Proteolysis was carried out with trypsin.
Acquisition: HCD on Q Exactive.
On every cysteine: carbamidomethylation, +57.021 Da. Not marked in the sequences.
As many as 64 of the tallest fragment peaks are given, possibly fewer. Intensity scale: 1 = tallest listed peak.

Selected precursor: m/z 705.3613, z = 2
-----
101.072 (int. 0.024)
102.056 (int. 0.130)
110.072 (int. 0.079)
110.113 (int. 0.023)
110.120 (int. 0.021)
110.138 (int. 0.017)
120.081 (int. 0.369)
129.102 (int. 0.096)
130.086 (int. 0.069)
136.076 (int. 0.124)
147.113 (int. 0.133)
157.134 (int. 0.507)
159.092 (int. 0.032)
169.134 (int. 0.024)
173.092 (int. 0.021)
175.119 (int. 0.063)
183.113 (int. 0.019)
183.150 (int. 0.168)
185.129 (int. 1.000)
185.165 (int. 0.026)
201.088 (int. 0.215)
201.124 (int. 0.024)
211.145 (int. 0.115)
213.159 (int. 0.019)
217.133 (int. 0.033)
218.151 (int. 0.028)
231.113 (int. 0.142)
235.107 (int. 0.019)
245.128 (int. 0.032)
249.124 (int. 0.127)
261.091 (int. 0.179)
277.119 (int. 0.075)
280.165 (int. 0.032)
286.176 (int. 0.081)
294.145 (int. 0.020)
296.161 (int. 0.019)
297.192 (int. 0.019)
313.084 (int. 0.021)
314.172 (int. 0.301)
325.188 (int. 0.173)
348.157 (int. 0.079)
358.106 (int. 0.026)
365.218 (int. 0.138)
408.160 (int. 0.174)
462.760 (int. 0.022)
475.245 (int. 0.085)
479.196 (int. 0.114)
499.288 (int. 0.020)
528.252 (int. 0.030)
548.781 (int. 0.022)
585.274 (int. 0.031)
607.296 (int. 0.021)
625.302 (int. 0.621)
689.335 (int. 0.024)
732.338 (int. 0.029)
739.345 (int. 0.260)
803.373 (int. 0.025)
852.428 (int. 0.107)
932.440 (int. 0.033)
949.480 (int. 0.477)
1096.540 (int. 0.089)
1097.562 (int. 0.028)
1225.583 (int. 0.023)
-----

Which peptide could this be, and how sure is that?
{"IAEFPLNPM[Dioxidation]FAK": "90%"}

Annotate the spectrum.
imm. E at 102.056, imm. F at 120.081, y1-18 at 129.102, y1-17 at 130.086, y1 at 147.113, a2 at 157.134, int. AE-28 at 173.092, int. PL-28 at 183.150, b2 at 185.129, int. AE at 201.088, y2-17 at 201.124, int. PL at 211.145, int. FP-28 at 217.133, y2 at 218.151, int. FP at 245.128, int. EF-28 at 249.124, int. PM[Dioxidation] at 261.091, int. EF at 277.119, a3 at 286.176, b3-18 at 296.161, b3 at 314.172, int. PLN at 325.188, int. AEF at 348.157, y3 at 365.218, int. PM[Dioxidation]F at 408.160, y8^2 at 475.245, int. PM[Dioxidation]FA at 479.196, y4 at 528.252, y9^2 at 548.781, int. PLNPM[Dioxidation] at 585.274, y5 at 625.302, int. PLNPM[Dioxidation]F at 732.338, y6 at 739.345, y7 at 852.428, y8 at 949.480, y9 at 1096.540, y10 at 1225.583

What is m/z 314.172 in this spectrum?
Identity of m/z 314.172: b3 - the first 3 residues (IAE), charge 1+.

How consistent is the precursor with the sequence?
By calculation the m/z is 705.3603, which means an error of +1.4 ppm.